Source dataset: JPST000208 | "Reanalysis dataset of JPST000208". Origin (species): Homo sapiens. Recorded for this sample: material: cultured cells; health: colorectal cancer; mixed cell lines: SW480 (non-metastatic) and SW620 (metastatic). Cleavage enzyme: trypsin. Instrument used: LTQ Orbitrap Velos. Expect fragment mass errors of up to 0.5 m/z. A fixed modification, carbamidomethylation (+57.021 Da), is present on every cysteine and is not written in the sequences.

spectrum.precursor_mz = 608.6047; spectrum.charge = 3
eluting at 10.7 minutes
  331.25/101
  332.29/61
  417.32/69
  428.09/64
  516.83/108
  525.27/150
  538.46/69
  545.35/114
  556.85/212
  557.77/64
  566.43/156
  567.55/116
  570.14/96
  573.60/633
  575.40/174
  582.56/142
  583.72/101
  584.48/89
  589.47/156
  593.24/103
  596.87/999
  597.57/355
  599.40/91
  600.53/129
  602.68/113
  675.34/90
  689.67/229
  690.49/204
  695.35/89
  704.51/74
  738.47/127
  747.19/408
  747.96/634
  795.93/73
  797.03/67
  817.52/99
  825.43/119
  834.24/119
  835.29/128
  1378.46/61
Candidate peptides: {"RMEEEQHHWDDRR": 0.99}
Formula: C74H110N28O25S
Calculated monoisotopic mass: 1822.7918 Da
Matched intensity: 32%
Bonds covered: 5 of 12
Protein match: Zinc finger RNA-binding protein (ZFR, Q96KR1)
Location: 670-682
Residues the ladder does not order: M2-E3, Q6-D10
Identified fragments: 331.25 y2, 417.32 b3, 428.09 y3-H2O, 556.85 y12^3, 566.43 y8-H2O^2, 575.40 y8^2, 602.68 prec-H2O^3, 675.34 b5, 689.67 b10^2, 695.35 y10-H2O^2, 704.51 y10^2, 738.47 b11-H2O^2, 747.19 y5 or b11^2, 825.43 b12^2 or y12-H2O^2, 834.24 y12^2, 1378.46 b10